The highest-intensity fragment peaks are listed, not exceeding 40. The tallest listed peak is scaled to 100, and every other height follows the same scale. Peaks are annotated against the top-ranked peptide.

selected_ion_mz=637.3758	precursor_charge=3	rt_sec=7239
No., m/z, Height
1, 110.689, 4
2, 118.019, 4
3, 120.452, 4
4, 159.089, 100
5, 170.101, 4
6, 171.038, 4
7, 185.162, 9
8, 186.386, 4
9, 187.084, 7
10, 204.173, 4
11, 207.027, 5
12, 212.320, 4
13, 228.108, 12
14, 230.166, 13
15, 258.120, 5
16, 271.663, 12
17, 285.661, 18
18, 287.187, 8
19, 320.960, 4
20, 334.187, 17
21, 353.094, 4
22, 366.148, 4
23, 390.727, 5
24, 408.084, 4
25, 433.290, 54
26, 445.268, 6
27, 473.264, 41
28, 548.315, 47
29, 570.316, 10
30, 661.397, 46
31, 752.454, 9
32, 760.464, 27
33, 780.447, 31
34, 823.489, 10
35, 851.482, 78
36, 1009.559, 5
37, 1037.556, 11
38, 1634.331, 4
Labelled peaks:
- y2, 433.290
- y3, 548.315
- y4, 661.397
- y5, 760.464
- b1, 287.187
- b2, 473.264
- b3, 570.316
- b5, 780.447
- b6, 851.482
- b7, 1037.556
- a2, 445.268
- a5, 752.454
- a6, 823.489
- a7, 1009.559
- internal AW, 258.120
- imm W, 159.089
- intact tag, 230.166
Best match: [+229.1629]-GWPPLAWLVIDGK[+229.1629]
Certainty: secure
Mods: a TMT 6/10/11-plex tag on the N-terminus and a TMT 6/10/11-plex tag on K13 | Mass error: -9.2 ppm | Intensity explained: 79% | Bond coverage: 10 of 12 | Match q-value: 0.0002 | Protein: Disco-interacting protein 2 homolog A (Dip2a, Q8BWT5) | Taxon: Mus musculus

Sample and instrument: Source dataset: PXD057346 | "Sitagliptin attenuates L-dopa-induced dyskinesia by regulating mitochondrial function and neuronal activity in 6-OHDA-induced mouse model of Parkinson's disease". Sample: Mus musculus. Recorded for this sample: run type: fraction series; material: striatum; mixed conditions: vehicle + L-dopa and sitagliptin + L-dopa; fraction: fraction 11. Cleaved with trypsin. Fragmentation by HCD; spectra measured on Orbitrap Exploris 240.